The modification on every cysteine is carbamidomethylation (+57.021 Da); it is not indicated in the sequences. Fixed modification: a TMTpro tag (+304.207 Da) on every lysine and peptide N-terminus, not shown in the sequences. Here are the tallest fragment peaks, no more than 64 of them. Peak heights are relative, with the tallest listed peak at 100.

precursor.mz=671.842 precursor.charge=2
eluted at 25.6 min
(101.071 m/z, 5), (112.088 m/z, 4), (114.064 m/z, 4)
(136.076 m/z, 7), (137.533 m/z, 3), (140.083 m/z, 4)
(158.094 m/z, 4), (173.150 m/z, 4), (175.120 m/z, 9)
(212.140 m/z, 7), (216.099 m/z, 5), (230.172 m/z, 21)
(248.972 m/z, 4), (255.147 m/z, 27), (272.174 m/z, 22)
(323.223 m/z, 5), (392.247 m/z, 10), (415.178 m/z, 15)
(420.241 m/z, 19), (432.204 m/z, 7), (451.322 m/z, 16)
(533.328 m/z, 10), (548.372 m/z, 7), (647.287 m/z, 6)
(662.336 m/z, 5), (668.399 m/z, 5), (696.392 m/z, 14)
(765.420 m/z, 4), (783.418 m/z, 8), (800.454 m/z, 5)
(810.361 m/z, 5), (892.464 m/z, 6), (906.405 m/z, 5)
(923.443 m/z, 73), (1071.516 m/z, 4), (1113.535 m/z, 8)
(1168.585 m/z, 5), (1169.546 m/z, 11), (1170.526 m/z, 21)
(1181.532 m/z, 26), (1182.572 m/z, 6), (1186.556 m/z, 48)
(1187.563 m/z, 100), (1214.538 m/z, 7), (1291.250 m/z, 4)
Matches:
1) DLYSQCPR (prob. 99%)
Molecular formula: C51[13C]7H92N14[15N]2O18S; From protein: Prickle-like protein 2 (Prickle2, Q80Y24); Organism: Mus musculus; Stretches of unproven order: none
Matched peaks: y7+ = 923.44; y2-NH3+ = 255.15; y2+ = 272.17; b1+ = 420.24; y3-NH3+ = 415.18; b3+ = 696.39; b2+ = 533.33; a1+ = 392.25; y1+ = 175.12; b4+ = 783.42; y3+ = 432.20; immonium Y = 136.08; y6+ = 810.36; SQ internal = 216.10; immonium Q = 101.07; a3+ = 668.40; immonium R-NH3 = 112.09; y1-NH3+ = 158.09; b6+ = 1071.52; b4-H2O+ = 765.42

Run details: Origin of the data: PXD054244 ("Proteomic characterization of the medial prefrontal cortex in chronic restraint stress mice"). Source species: Mus musculus. The sample: material: medial prefrontal cortex. Protease used: trypsin. The instrument in this experiment was Orbitrap Fusion Lumos.